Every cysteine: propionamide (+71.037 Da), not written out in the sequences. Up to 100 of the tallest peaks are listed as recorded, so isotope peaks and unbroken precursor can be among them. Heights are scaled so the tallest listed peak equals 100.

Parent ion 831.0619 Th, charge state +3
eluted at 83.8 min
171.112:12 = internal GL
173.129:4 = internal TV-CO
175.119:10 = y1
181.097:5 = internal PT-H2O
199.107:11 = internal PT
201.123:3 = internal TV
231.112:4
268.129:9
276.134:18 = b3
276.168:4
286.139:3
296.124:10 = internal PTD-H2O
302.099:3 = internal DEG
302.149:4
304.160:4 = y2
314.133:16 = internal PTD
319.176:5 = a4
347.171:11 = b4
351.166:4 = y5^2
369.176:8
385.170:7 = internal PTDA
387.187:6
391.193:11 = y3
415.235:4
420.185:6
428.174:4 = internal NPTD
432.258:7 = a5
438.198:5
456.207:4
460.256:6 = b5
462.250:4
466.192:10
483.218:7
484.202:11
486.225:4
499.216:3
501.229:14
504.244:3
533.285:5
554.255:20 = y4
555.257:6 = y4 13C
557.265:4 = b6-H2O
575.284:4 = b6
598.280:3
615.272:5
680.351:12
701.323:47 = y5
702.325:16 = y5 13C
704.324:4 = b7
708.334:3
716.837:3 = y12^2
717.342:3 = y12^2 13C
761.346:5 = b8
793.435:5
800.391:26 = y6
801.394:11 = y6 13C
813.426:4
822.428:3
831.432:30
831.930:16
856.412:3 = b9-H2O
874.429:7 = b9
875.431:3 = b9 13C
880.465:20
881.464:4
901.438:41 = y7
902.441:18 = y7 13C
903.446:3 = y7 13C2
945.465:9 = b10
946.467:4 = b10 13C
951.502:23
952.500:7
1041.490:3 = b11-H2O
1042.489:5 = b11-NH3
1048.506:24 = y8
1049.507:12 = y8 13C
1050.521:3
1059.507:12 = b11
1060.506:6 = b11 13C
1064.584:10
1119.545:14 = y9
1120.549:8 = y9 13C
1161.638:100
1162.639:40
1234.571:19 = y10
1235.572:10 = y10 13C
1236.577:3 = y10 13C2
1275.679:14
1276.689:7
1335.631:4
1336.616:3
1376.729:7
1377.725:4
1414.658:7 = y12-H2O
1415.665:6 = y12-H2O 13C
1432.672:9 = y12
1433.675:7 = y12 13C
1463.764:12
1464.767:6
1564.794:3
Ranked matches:
#1 AGFALDEGLANPTDAFTVFYSER (confidence 99%)
Mods: none; Elemental formula: C113H163N27O37; Calculated mass: 2490.1703 Da; Mass error: -2.6 ppm; Matched intensity: 53%; Bonds covered: 19 of 22; Organism: Bos taurus; Neutral mass: 2490.164 Da; Stretches of unproven order: A1-F3, P12-T13

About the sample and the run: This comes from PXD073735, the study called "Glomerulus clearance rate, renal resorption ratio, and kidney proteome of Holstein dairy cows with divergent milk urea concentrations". The sample derives from Bos taurus. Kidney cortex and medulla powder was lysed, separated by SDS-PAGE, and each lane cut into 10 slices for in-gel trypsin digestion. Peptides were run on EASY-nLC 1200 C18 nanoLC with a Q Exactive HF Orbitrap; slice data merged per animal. Recorded for this sample: strain: German Holstein; material: kidney cortex and medulla; medium: total mixed ration, 15% crude protein. Protein digestion was performed with trypsin. Acquired on Q Exactive HF.